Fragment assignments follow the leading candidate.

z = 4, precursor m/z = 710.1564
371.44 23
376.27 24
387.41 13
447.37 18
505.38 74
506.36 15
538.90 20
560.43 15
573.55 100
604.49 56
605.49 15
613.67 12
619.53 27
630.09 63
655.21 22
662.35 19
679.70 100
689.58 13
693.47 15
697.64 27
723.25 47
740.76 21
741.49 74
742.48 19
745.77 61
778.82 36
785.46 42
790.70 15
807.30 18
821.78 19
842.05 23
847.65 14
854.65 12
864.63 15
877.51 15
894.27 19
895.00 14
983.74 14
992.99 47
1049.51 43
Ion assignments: b_9²⁺ = 679.70, b_7²⁺ = 573.55, y_2 = 505.38, y_4 = 741.49, b_8²⁺ = 630.09, b_17³⁺ or a_3 = 745.77, y_3 = 604.49, b_15²⁺ = 992.99, b_10²⁺ = 723.25, b_16²⁺ = 1049.51, b_18³⁺ = 778.82, y_10²⁺ = 697.64, y_1 = 376.27, y_4²⁺ = 371.44, y_4 isotope = 742.48, b_19³⁺ = 821.78, b_12²⁺ = 807.30, y_12²⁺ = 790.70, y_2 isotope = 506.36, y_3 isotope = 605.49, b_3²⁺ = 387.41, y_8²⁺ = 613.67, y_5 = 854.65
Putative IDs:
1. [TMT6plex]-K[TMT6plex]GEVASDLVSPANQELHVEK[TMT6plex] - 99%
Mods: a TMT 6/10/11-plex tag on the N-terminus, a TMT 6/10/11-plex tag on K1 and a TMT 6/10/11-plex tag on K20; Calculated mass: 2836.5903 Da; Precursor mass error: +2.2 ppm; Share of listed intensity explained: 74%; Cleavages seen: 11 of 19; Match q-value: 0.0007; Protein match: Transcription factor 20 (TCF20, Q9UGU0); Position in protein: 1409-1428; Protein's organism: Homo sapiens; Measured neutral mass: 2836.596 Da; Order not fixed by the main ion series: K1-E3, V4-D7, P11-A12, N13-E15

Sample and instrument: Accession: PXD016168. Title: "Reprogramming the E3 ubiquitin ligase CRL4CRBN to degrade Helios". Source organism: Homo sapiens. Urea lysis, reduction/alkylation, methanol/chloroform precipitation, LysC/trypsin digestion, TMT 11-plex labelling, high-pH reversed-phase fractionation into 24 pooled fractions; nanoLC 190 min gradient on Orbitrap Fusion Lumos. Peptides were produced with trypsin as the protease. MS2 spectra: CID, acquired on Orbitrap Fusion Lumos. The fragment scans are low resolution (about ±0.5 m/z).